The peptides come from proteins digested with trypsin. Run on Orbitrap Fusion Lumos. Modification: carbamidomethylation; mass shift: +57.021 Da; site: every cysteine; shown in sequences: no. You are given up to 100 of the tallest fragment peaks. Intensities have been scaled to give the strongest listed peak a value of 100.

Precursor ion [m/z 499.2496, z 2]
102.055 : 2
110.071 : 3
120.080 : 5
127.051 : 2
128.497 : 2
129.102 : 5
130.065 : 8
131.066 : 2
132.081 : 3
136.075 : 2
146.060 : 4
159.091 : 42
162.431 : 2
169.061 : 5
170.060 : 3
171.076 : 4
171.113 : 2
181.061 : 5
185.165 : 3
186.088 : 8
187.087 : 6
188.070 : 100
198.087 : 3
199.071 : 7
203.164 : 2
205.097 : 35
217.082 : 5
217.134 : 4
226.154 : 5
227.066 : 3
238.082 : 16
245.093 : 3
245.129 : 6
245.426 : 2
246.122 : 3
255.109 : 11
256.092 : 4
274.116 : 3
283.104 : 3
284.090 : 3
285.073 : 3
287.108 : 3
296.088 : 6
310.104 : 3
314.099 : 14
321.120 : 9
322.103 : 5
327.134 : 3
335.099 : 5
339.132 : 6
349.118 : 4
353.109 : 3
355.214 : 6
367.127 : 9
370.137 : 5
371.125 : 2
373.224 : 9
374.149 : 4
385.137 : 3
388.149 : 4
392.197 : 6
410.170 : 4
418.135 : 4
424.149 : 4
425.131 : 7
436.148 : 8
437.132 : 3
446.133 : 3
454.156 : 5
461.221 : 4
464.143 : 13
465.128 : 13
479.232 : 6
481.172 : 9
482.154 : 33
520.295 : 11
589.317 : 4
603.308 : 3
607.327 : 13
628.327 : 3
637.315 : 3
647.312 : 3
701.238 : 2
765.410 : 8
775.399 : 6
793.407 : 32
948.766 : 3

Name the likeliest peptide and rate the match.
KPFFSWW 0.99

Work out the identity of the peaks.
mz,ion
120.080,imm(F)
159.091,imm(W)
187.087,y1-18
205.097,y1
226.154,b2
355.214,b3-18
373.224,b3
392.197,int. PFF
479.232,int. PFFS
520.295,b4
589.317,b5-18
607.327,b5
765.410,a6
775.399,b6-18
793.407,b6